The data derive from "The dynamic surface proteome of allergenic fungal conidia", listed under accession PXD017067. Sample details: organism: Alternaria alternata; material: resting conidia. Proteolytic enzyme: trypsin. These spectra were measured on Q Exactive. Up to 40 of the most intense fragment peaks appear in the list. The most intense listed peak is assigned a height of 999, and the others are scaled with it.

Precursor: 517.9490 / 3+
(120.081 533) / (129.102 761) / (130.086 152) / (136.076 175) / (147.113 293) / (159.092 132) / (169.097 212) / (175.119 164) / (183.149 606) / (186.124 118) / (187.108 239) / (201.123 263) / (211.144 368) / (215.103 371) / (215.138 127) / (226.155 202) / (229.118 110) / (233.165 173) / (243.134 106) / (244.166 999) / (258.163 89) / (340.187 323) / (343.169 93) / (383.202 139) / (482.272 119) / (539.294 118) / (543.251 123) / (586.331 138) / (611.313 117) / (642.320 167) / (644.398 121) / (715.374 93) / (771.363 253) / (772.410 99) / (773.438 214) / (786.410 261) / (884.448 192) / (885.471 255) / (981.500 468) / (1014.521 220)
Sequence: VDLPLEVAEARDPK (confidence 0.99)
Mods: none; Chemical formula: C68H114N18O23; Theoretical neutral mass: 1550.8304 Da; Error: -3.4 ppm; Bonds covered: 8 of 13; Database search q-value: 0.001; Neutral mass: 1550.825 Da; Residues the ladder does not order: V1-D2, L3-L5, A10-D12
Peak labels: y2 = 244.166 | y1-H2O = 129.102 | b2 = 215.103 | PLE internal = 340.187 | y1 = 147.113 | y7 = 786.410 | y8 = 885.471 | a2 = 187.108 | y9 = 1014.521 | y2-H2O = 226.155 | y1-NH3 = 130.086 | y5 = 586.331 | ARD internal = 343.169 | y6 = 715.374